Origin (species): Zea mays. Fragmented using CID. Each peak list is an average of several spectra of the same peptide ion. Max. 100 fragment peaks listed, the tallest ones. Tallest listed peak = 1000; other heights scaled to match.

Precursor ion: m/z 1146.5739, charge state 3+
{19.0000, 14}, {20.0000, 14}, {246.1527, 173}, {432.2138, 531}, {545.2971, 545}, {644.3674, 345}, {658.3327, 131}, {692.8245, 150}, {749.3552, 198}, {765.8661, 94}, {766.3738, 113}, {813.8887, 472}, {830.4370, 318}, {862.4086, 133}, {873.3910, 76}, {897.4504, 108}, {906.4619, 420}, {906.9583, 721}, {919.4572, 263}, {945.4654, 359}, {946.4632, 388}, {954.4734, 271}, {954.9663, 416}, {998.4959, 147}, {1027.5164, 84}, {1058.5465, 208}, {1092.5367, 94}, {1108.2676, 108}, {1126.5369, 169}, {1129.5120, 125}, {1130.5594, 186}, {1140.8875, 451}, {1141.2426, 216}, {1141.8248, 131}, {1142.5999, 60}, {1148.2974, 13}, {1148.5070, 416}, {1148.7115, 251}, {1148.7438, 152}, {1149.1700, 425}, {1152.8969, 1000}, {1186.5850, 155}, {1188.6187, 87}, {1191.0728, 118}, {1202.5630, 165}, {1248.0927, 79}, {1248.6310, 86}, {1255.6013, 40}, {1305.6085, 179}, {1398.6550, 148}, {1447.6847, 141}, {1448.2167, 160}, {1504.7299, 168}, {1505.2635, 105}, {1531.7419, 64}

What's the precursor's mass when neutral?
3436.700 Da, i.e. (m/z − 1.00728) × 3.

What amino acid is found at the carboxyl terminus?
Residue: arginine (R).

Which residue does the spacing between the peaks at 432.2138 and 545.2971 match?
Between the peaks lies a gap of 113.0833, matching leucine or isoleucine (L/I), for which the residue mass is 113.0841.

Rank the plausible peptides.
  VTEEEERPVSVELEPIASEQQLDWVLGEAR (confidence 99%)

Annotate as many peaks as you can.
y(2) (246.1527), y(4) (432.2138), y(5) (545.2971), y(6) (644.3674), b(12)++ (692.8245), b(13)++ (749.3552), y(13)++ (765.8661), y(13)++ isotope (766.3738), b(14)++ (813.8887), y(7) (830.4370), b(15)++ (862.4086), b(7) (873.3910), y(16)-H2O++ (897.4504), y(16)++ (906.4619), y(16)++ isotope (906.9583), y(8) (945.4654), y(8) isotope (946.4632), b(17)++ (954.4734), b(17)++ isotope (954.9663), y(18)++ (1027.5164), y(9) (1058.5465), b(20)++ (1126.5369), parent-NH3+++ (1140.8875), y(10) (1186.5850), b(11) (1255.6013)

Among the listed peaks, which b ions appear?
b7, b11, b12, b13, b14, b15, b17 and b20.

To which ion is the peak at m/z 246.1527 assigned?
Identity of m/z 246.1527: y(2) - the last 2 residues (AR), charge 1+.